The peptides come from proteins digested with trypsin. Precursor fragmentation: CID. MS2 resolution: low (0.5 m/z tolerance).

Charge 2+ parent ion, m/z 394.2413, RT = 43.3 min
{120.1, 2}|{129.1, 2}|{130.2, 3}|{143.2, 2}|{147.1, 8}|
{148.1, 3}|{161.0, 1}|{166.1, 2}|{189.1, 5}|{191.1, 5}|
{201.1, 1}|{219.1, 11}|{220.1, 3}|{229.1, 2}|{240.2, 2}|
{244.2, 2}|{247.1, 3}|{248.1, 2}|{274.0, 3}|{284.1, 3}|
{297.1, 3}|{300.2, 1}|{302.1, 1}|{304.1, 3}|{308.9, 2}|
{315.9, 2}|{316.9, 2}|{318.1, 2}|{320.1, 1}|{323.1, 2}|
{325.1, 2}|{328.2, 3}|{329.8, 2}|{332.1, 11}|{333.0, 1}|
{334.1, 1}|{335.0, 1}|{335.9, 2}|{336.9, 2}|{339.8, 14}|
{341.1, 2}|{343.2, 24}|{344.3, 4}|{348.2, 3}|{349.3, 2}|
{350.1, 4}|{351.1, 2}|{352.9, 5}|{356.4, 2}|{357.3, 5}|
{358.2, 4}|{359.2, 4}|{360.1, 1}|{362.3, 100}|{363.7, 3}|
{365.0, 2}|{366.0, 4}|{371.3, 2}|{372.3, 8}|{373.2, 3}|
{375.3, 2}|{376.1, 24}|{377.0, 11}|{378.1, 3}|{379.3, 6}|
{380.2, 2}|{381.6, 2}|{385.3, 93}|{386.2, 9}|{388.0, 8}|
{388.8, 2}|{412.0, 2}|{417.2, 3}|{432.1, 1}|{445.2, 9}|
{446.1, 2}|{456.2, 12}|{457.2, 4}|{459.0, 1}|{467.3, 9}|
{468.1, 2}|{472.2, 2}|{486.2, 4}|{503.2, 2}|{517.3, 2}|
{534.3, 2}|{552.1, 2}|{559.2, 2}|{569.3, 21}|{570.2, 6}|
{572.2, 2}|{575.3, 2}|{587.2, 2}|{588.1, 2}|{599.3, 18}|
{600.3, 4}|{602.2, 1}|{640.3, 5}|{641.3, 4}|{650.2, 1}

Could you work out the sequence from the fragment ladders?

With m/z 394.2413 and charge 2+, the precursor has a neutral mass of 786.468 Da.

Stepping through the y ions from the C-terminus, beginning from water plus a proton (19.018):
y1 147.1: +128.1 = K/Q
y3 343.2: +196.1 = a gap that may be P + V (this step gives no order)
y4 456.2: +113.0 = L/I
y5 569.3: +113.1 = L/I
y6 640.3: +71.0 = A
From the final y ion to the full peptide (MH+): 147.2 = maybe F, or M(+15.99)

b ions read from the N-terminal end; the starting point is a proton (1.007):
b2 219.1: +218.1 = a gap that may be A + F, or A + M(+15.99), or M + S (this step gives no order)
b3 332.1: +113.0 = L/I
b4 445.2: +113.1 = L/I
Subtract the last b ion from the whole peptide (MH+, less water): 324.3 = a gap of unknown composition

What the steps support is <147.2>ALL<196.1>(K/Q); they leave the rest open. Leu and Ile weigh the same, so both are written L.

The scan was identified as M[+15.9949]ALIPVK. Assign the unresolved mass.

Gap 147.2 -> M[+15.9949] (147.035)
Gap 196.1 -> PV (196.121)
Peptide mass: 786.467 Da (calculated).

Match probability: 0.98
Peak assignments: 147.1: y1, 191.1: a2, 219.1: b2, 304.1: a3, 332.1: b3, 343.2: y3, 385.3: parent-H2O++, 445.2: b4, 446.1: b4 isotope, 456.2: y4, 457.2: y4 isotope, 569.3: y5, 570.2: y5 isotope, 640.3: y6